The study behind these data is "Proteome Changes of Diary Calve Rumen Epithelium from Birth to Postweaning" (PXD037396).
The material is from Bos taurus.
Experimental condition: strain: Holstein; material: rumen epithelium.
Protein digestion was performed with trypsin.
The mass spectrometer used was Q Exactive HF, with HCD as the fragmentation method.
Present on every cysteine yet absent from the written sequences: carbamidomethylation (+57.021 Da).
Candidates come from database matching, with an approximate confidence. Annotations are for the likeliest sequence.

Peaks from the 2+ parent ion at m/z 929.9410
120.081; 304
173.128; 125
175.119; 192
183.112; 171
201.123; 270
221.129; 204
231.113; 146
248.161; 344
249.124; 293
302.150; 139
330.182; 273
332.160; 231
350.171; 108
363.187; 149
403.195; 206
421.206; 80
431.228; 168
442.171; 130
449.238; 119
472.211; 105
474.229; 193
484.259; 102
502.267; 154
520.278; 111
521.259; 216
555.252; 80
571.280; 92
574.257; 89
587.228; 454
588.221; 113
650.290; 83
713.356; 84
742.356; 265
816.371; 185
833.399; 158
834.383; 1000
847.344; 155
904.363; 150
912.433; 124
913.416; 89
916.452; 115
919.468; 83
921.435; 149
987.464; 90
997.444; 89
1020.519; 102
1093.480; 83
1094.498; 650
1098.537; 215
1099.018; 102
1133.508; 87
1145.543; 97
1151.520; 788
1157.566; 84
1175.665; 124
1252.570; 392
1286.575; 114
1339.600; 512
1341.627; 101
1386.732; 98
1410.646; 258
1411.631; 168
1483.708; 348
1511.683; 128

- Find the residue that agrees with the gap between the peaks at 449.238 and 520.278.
  Observed difference: 71.040. Matching residue: alanine (A). Residue mass: 71.037.

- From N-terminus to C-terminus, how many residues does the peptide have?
  Residues: 18.

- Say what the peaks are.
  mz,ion
248.161,y_2
363.187,y_3
521.259,y_5
834.383,y_8
997.444,y_9
1094.498,y_10
1151.520,y_11
1252.570,y_12
1339.600,y_13
1410.646,y_14
1511.683,y_15
201.123,b_2
449.238,b_4
520.278,b_5
816.371,y_8-18
1133.508,y_11-18
183.112,b_2-18
330.182,b_3-18
431.228,b_4-18
502.267,b_5-18
173.128,a_2
221.129,internal TF-28
231.113,internal TF-18
249.124,internal TF
332.160,internal TFT-18
350.171,internal TFT
421.206,internal TFTA
587.228,internal PSESAN[Deamidated]
120.081,immonium F

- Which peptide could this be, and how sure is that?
  1. VTFTASTGPYPSESAN[Deamidated]TK, probability 99%

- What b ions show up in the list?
  b2, b4 and b5.

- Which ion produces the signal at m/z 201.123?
  The peak at m/z 201.123 is the ion b_2, which here means the first 2 residues (VT), charge 1+.

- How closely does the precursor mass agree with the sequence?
  The theoretical m/z is 929.9389, which gives an error of +2.3 ppm.

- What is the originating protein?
  Protein-glutamine gamma-glutamyltransferase E (TGM3, A6QP57), residues 52 to 69.